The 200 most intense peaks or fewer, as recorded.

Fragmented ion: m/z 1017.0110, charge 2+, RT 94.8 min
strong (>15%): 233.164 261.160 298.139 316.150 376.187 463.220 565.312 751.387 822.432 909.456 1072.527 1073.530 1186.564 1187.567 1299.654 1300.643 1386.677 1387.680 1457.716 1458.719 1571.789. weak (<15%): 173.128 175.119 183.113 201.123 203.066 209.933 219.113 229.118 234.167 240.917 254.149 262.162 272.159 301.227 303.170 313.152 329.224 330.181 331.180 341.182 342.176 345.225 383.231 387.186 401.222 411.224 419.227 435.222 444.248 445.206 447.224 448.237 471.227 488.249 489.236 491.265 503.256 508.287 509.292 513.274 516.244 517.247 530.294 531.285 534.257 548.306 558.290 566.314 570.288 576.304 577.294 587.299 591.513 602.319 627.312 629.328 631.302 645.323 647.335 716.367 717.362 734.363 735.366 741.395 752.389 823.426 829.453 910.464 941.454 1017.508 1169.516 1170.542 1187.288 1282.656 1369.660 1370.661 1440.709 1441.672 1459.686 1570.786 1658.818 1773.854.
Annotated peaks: 175.119 y(1), 345.225 y(3), 508.287 y(4), 565.312 y(5), 751.387 y(6), 822.432 y(7), 909.456 y(8), 1072.527 y(9), 1186.564 y(10), 1299.654 y(11), 1386.677 y(12), 1457.716 y(13), 1570.786 y(14), 261.160 b(2), 376.187 b(3), 463.220 b(4), 576.304 b(5), 647.335 b(6), 734.363 b(7), 491.265 y(4)-NH3, 1369.660 y(12)-NH3, 1440.709 y(13)-NH3, 445.206 b(4)-H2O, 558.290 b(5)-H2O, 629.328 b(6)-H2O, 716.367 b(7)-H2O, 829.453 b(8)-H2O, 233.164 a(2), 435.222 a(4), 548.306 a(5), 173.128 internal SL-CO, 183.113 internal SL-H2O, 201.123 internal SL, 203.066 internal DS, 229.118 internal LD, 254.149 internal SLA-H2O, 272.159 internal SLA, 298.139 internal LDS-H2O, 316.150 internal LDS, 387.186 internal DSLA, 234.167 a(2) iso1, 262.162 b(2) iso1, 509.292 y(4) iso1, 566.314 y(5) iso1, 735.366 b(7) iso1, 752.389 y(6) iso1, 910.464 y(8) iso1, 1073.530 y(9) iso1, 1187.567 y(10) iso1, 1370.661 y(12)-NH3 iso1, 1387.680 y(12) iso1, 1458.719 y(13) iso1
Likeliest peptide: FLDSLASLNYSAWGYGLR
Certainty: 0.99
Alternative assignments: none
Formula: C95H137N23O27; Matched intensity: 83%; Bonds covered: 15 of 17; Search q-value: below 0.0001; Source protein: Alpha-1,4 glucan phosphorylase (SMACR_09126, A0A8S8ZGG3); Position in protein: 196-213; Organism: Sordaria macrospora; Neutral mass: 2032.007 Da

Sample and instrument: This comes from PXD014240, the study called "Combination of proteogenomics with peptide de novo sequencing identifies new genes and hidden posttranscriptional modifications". Origin (species): Sordaria macrospora. Digestion was done with trypsin.